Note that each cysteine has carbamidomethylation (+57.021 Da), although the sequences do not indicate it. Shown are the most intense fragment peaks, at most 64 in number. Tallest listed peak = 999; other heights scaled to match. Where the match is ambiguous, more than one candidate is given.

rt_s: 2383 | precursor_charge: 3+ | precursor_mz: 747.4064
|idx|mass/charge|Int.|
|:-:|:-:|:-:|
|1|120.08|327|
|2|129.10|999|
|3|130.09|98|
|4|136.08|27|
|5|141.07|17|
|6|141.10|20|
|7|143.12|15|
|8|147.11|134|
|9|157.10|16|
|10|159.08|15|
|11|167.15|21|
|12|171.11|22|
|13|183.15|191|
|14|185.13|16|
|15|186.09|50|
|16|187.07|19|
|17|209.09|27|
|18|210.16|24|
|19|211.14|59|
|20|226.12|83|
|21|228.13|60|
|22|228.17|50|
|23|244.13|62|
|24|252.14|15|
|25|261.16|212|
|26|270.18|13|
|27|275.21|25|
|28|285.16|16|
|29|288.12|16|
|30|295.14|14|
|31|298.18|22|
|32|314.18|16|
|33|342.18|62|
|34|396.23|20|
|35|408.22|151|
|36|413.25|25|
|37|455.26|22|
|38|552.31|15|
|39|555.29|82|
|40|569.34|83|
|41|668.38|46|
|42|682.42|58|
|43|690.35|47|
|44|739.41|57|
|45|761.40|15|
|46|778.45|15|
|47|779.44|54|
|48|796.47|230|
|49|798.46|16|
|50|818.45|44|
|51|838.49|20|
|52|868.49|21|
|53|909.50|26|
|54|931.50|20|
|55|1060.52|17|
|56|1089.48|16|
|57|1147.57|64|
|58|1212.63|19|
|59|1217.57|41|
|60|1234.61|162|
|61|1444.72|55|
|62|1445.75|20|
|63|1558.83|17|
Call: KVGQGVINPLSSEAVALFFNK with a sodium ion in place of a proton (+21.982 Da); the site is not settled
Confidence: 0.90
Other candidates: none
Precursor neutral mass: 2239.197 Da
Assigned peaks: y1-H2O (129.10); F immonium (120.08); b8 (796.47); y2 (261.16); y11 (1234.61); y3 (408.22); y1 (147.11); y1-NH3 (130.09); b6 (569.34); y4 (555.29); y10 (1147.57); int(VGQG) (342.18); y2-NH3 (244.13); int(IN) (228.13); b2-NH3 (211.14); b7 (682.42); y6 (739.41); b8-NH3 (779.44); b2 (228.17); int(GQ) (186.09); y5 (668.38); y11-NH3 (1217.57); b4 (413.25); b2-H2O (210.16); int(AV) (171.11); int(PLS) (298.18); y8 2+ (455.26); b4-NH3 (396.23); y7 (838.49); int(VGQ) (285.16); int(AL) (185.13); int(VG) (157.10); b6-NH3 (552.31); int(AV-CO) (143.12); b8-H2O (778.45); int(FF) (295.14); int(GVI) (270.18)

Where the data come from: The sample material stems from Corallium rubrum. The sample was digested using trypsin. Source instrument: Q Exactive HF.